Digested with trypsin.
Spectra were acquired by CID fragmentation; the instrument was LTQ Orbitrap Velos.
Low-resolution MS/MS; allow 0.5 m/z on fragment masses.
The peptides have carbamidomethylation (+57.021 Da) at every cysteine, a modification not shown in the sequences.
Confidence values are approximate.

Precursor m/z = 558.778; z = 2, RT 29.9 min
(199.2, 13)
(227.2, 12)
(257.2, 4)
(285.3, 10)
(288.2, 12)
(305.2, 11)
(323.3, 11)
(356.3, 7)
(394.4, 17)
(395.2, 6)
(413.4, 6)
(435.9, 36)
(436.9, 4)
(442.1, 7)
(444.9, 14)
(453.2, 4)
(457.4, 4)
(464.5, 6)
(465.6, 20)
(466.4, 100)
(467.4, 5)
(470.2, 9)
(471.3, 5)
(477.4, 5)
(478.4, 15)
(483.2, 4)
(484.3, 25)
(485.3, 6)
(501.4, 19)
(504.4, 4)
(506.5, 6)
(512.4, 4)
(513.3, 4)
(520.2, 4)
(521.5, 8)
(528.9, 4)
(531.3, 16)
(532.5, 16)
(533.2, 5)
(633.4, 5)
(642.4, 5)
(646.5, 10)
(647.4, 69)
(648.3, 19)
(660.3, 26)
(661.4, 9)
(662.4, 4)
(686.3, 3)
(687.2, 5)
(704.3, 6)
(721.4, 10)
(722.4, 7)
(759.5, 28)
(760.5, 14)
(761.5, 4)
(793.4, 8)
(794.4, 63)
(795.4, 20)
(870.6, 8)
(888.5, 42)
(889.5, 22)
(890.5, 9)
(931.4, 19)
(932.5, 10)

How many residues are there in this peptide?
9 amino acid residues.

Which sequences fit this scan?
GQHFYAVER(+10.01) 0.99

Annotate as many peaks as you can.
466.4 [y7^2], 647.4 [y5], 794.4 [y6], 484.3 [y4], 795.4 [y6 isotope], 931.4 [y7], 648.3 [y5 isotope], 305.2 [b3-H2O], 323.3 [b3], 932.5 [b8], 470.2 [b4], 485.3 [y4 isotope], 704.3 [b6], 413.4 [y3], 633.4 [b5], 453.2 [b4-NH3], 686.3 [b6-H2O]

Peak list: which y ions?
y3, y4, y5, y6 and y7.

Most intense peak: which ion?
The peak at m/z 466.4 is the ion y7^2, which here means the last 7 residues (HFYAVER), charge 2+.

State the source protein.
Thyroid receptor-interacting protein 6 (TRIP6, Q15654), residues 316 to 324.